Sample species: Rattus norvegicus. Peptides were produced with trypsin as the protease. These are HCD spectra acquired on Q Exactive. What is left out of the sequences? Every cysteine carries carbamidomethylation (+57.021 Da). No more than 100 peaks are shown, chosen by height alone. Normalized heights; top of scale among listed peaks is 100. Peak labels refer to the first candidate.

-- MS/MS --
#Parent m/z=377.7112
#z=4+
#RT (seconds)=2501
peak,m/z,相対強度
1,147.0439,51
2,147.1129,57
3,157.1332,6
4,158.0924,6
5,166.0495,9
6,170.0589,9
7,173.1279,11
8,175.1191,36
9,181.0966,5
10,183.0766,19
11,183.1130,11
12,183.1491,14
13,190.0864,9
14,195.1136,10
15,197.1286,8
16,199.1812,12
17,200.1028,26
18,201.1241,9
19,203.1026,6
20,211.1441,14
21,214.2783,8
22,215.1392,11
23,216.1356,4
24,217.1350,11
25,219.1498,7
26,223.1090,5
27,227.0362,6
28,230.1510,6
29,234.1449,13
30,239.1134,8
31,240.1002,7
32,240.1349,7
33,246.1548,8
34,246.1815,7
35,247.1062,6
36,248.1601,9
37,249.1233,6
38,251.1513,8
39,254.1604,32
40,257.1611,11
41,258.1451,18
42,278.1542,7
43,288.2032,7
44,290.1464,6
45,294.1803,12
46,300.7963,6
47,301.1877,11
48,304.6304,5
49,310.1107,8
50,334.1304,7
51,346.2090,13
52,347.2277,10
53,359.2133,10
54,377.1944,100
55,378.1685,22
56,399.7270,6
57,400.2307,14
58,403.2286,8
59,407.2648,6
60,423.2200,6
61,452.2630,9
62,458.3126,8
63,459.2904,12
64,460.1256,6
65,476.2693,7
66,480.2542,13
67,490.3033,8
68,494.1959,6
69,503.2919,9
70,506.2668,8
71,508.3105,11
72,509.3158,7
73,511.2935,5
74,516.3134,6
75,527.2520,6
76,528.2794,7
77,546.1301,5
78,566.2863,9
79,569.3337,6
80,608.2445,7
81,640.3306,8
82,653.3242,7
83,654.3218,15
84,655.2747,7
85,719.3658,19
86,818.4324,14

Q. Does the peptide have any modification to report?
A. Modifications to report: none.

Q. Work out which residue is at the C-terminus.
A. Arginine (R).

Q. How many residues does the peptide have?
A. It contains 13 residues.

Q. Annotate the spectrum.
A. 175.1191 y1 +R, 246.1548 y2 +A, 503.2919 y4 +KE, 719.3658 y6 +TD, 818.4324 y7 +V, 254.1604 b2 +RP, 480.2542 b4 +PE, 158.0924 y1-NH3, 452.2630 a4

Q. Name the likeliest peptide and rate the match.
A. RPPEPLVTDKEAR
Certainty: 0.99

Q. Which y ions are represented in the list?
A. y1, y2, y4, y6 and y7.

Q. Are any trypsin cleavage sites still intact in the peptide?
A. 1, after K10.

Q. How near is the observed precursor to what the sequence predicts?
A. The computed m/z is 377.7111; the error is therefore +0.2 ppm.

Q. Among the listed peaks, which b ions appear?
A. b2 and b4.